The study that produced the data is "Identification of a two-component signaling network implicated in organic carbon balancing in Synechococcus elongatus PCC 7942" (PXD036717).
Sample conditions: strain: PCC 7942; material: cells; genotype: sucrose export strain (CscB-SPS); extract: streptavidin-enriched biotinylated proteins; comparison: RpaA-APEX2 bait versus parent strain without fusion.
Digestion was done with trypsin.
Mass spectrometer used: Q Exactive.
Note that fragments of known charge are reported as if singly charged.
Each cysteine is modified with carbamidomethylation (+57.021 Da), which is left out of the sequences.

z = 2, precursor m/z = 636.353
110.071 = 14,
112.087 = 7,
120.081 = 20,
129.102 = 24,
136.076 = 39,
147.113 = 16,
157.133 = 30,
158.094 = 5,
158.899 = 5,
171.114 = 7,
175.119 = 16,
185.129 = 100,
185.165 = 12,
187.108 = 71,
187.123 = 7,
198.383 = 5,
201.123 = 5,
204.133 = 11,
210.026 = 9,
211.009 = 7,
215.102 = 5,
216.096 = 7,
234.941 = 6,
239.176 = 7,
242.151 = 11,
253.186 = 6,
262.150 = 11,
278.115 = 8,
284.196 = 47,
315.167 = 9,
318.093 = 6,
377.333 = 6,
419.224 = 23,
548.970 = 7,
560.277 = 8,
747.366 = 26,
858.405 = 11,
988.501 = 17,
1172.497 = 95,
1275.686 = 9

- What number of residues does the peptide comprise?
  Residue count: 12.

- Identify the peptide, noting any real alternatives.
  * IAVIQAEQSQGK | 99%

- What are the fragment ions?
  147.113 = y1 | 204.133 = y2 | 419.224 = y4 | 747.366 = y7 | 988.501 = y9 | 185.129 = b2 | 284.196 = b3 | 129.102 = y1-H2O | 187.108 = y2-NH3 | 315.167 = y3-NH3 | 858.405 = y8-NH3 | 157.133 = a2 | 171.114 = internal-AV | 216.096 = internal-QS | 242.151 = internal-IQ

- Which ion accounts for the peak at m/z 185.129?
  m/z 185.129 is b2: the first 2 residues (IA), charge 1+.

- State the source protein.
  Potassium-transporting ATPase ATP-binding subunit (kdpB, Q31MM0), residues 516 to 527.

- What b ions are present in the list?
  b2 and b3.